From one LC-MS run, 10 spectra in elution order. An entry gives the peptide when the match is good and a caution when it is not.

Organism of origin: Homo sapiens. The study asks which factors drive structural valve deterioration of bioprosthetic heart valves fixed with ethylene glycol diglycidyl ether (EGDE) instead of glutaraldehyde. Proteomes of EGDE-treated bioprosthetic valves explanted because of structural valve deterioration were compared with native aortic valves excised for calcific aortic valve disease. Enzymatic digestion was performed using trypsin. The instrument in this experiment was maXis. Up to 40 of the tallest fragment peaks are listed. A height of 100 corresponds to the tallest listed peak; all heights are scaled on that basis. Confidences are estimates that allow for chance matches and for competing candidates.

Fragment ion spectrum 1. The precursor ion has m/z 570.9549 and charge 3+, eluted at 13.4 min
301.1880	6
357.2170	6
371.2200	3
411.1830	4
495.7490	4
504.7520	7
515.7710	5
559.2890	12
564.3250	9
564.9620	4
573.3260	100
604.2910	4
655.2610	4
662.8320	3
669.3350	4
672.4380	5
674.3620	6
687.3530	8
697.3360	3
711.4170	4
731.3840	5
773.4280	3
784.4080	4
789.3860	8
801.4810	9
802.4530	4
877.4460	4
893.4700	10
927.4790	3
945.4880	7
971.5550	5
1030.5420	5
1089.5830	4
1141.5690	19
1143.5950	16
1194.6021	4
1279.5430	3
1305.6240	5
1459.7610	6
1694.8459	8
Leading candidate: [+43.0058]-LTGYVLEAC[+57.0215]KAGTER [35%] or other [65%]
Peaks accounted for: 559.29 is b5-H2O

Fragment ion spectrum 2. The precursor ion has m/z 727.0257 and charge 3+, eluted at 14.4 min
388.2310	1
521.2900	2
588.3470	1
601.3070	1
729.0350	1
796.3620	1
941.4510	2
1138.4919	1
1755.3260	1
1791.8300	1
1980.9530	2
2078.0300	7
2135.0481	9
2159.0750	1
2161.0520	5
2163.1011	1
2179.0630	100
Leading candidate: TPVSDRVTK[+57.0215]C[+57.0215]C[+57.0215]TESLVNR [25%] or TPVSD[+57.0215]RVTKC[+57.0215]C[+57.0215]TESLVNR [10%] or other [65%]
Peaks accounted for under the best match: 388.23 is y3; 521.29 is b9(2+); 588.35 is y5; 601.31 is b10(2+); 796.36 is b13(2+); 941.45 is y15(2+); 1138.49 is y9; 1791.83 is b15; 1980.95 is y16; 2078.03 is y17; 2179.06 is precursor

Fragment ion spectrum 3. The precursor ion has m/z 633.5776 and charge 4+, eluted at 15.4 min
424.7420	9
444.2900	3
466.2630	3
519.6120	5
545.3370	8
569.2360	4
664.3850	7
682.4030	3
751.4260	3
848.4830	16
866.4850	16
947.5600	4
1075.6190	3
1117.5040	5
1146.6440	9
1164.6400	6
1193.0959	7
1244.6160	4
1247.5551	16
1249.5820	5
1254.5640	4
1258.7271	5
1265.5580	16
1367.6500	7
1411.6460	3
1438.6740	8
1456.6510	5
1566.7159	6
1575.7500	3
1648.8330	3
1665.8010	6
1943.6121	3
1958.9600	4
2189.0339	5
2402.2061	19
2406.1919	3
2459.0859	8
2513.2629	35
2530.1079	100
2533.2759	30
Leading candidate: no peptide assigned

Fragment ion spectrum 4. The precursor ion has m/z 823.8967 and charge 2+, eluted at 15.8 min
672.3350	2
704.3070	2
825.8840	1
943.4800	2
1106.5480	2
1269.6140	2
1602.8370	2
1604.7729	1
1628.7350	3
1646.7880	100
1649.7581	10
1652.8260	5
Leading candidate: SLRAEDTAVYYC[+57.0215]AK [90%]
Formula: C71H111N19O24S | Mass error: +1.1 ppm | Bond coverage: 4 of 13
Peaks accounted for: 672.34 is b6; 704.31 is y5; 943.48 is b9; 1106.55 is b10; 1269.61 is b11; 1646.79 is precursor

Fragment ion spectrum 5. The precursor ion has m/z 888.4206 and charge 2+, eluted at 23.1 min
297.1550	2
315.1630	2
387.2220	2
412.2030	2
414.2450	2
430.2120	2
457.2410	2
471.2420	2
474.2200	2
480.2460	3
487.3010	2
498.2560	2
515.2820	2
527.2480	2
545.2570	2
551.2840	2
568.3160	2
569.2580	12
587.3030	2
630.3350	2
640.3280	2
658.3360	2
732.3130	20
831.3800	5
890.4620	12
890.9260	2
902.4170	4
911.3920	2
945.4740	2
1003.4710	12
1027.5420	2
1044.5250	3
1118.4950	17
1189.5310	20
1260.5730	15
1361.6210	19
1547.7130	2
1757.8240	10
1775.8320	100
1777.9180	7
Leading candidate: LS[+27.9949]SVTAADTAVYYC[+57.0215]AR [75%] or LSS[+27.9949]VTAADTAVYYC[+57.0215]AR [10%] or other [15%]
Peaks accounted for under the best match: 498.26 is b5-H2O; 569.26 is y4; 587.30 is b6; 640.33 is b7-H2O; 658.34 is b7; 732.31 is y5; 831.38 is y6; 902.42 is y7; 1003.47 is y8; 1044.53 is b11; 1118.50 is y9; 1189.53 is y10; 1260.57 is y11; 1361.62 is y12; 1547.71 is y14; 1775.83 is precursor

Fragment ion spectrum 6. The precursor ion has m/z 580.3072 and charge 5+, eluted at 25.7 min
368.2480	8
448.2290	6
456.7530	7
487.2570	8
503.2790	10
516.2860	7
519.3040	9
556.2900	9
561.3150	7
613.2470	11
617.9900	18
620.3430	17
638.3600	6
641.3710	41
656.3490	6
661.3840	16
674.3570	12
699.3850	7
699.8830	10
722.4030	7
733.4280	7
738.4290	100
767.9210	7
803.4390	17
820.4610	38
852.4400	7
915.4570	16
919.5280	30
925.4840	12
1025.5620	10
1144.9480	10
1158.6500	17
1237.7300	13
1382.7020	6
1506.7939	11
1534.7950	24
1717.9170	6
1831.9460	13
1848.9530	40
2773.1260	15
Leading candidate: KGPLQHHNLLVC[+57.0215]HVTDFYPGS[-18.0106]IQVR [35%] or other [65%]
Peaks accounted for: 448.23 is b8-NH3(2+); 456.75 is b8(2+); 561.32 is b10-NH3(2+); 641.37 is y6; 661.38 is b6; 699.39 is b12(2+); 699.88 is b12(2+) isotope; 738.43 is y7; 767.92 is b13(2+); 925.48 is b16(2+); 1025.56 is b9; 1237.73 is b11; 1534.80 is b13; 1717.92 is b15-NH3; 1831.95 is b16-H2O

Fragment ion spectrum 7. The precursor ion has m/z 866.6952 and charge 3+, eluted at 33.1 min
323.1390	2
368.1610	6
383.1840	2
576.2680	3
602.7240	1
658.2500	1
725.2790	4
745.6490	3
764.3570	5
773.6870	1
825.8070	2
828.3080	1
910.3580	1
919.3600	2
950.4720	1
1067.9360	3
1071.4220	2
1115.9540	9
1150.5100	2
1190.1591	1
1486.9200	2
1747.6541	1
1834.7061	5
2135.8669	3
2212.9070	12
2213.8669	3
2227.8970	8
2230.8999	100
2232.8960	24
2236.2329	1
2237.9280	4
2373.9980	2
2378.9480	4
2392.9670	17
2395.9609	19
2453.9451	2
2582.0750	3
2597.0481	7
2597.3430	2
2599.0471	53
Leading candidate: GFYPSDISVEWESNGQPENNYK, carrying a calcium ion in place of two protons (+37.947 Da) at an undetermined site [30%] or other [70%]
Peaks accounted for: 368.16 is b3; 764.36 is y6; 1115.95 is y19(2+); 1150.51 is y10; 1834.71 is b16; 2212.91 is y19-H2O; 2213.87 is y19-NH3; 2230.90 is y19

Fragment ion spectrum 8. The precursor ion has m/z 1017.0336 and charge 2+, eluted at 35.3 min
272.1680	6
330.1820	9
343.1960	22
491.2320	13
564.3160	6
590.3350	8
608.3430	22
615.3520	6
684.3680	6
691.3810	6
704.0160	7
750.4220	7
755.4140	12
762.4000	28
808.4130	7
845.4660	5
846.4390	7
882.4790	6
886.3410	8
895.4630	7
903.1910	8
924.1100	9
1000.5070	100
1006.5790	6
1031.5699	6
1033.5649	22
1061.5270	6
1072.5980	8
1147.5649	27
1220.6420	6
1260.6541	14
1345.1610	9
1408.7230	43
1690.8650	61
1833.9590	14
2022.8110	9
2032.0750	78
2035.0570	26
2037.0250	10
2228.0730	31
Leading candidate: TVAAPSVFIFPPSDEQLKS [60%] or other [40%]
Peaks accounted for: 343.20 is b4; 608.34 is b7-H2O; 691.38 is internal PSVFIF; 755.41 is b8-H2O; 1000.51 is y9; 1033.56 is b10; 1147.56 is y10; 1260.65 is y11; 1690.87 is y15

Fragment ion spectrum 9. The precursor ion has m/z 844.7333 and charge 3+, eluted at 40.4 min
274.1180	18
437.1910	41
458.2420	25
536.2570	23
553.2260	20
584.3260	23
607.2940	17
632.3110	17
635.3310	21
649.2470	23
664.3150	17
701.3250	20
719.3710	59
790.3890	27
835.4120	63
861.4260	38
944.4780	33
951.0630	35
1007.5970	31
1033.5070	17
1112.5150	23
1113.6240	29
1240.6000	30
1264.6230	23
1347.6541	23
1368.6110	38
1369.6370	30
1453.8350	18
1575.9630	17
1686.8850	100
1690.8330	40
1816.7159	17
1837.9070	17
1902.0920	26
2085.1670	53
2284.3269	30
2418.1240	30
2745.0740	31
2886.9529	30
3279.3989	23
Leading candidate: LC[+57.0215]YVALDFEQEMATAASSSS[-18.0106]LEK [10%] or LC[+57.0215]YVALDFEQEMATAASSS[-18.0106]SLEK [5%] or LC[+57.0215]YVALDFEQEMATAAS[-18.0106]SSSLEK [5%] or LC[+57.0215]YVALDFEQEMATAASS[-18.0106]SSLEK [5%] or other [75%]
Peaks accounted for under the best match: 274.12 is b2; 437.19 is b3; 536.26 is b4; 607.29 is b5; 719.37 is y7; 790.39 is y8; 835.41 is b7; 861.43 is y9; 944.48 is y10-H2O; 1033.51 is y11; 1368.61 is b11

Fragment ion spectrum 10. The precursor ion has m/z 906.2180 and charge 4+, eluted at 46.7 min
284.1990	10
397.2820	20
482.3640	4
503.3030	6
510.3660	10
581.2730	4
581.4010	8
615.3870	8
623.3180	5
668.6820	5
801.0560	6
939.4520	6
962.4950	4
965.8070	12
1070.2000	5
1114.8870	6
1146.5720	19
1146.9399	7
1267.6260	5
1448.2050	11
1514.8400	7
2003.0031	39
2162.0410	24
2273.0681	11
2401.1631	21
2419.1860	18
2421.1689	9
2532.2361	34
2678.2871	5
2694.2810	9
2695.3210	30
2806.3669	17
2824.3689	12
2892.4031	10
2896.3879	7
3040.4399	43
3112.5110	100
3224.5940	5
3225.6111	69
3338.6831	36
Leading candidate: ALVLIAFAQYLQQC[+57.0215]PFEDHVKLVN[+0.9840]EVTEFAK [55%] or other [45%]
Peaks accounted for: 284.20 is b3; 397.28 is b4; 510.37 is b5; 581.40 is b6; 1146.57 is y29(3+); 1514.84 is y13; 2003.00 is y17; 2273.07 is y19-H2O; 2401.16 is y20-H2O; 2419.19 is y20; 2532.24 is y21; 2678.29 is y22-NH3; 2695.32 is y22; 2806.37 is y23-NH3; 3112.51 is y26; 3225.61 is y27; 3338.68 is y28